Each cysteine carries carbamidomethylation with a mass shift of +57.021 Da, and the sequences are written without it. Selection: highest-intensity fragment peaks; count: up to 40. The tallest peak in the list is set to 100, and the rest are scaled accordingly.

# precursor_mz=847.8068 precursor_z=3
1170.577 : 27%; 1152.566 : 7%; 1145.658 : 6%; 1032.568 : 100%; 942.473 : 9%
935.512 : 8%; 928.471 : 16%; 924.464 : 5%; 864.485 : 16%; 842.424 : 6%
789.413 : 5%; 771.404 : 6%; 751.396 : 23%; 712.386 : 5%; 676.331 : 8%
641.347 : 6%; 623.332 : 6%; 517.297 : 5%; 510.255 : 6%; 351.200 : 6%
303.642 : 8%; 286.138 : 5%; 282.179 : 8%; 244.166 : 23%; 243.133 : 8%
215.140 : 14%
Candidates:
1. ELIGDIAETLDLLLPAISGYSLPK (confidence 90%)
Modified residues: none; Calculated monoisotopic mass: 2540.3989 Da; Precursor mass error: -0.1 ppm; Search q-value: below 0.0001; Protein: Acetolactate synthase AlsS (alsS, A0AAX1K318); Residues: 318-341; Organism: Streptococcus mutans; Observed mass: 2540.399 Da
Peaks accounted for:
- a2, 215.14
- b2, 243.13
- y2, 244.17
- LPA internal, 282.18
- IGD internal, 286.14
- b5-H2O, 510.26
- b6-H2O, 623.33
- b6, 641.35
- b7, 712.39
- y7, 751.40
- y8, 864.49
- b9-H2O, 924.46
- y9, 935.51
- b9, 942.47
- y10, 1032.57
- y11, 1145.66
- b11-H2O, 1152.57
- b11, 1170.58

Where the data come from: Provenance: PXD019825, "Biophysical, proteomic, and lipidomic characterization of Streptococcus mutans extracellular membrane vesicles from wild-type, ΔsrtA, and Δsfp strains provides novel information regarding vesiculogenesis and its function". The sample material stems from Streptococcus mutans serotype C. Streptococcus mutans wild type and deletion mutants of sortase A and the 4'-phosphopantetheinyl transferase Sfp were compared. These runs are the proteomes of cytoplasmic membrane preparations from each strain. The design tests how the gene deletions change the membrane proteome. Protease used: trypsin. Measurements were performed with Q Exactive HF as the instrument.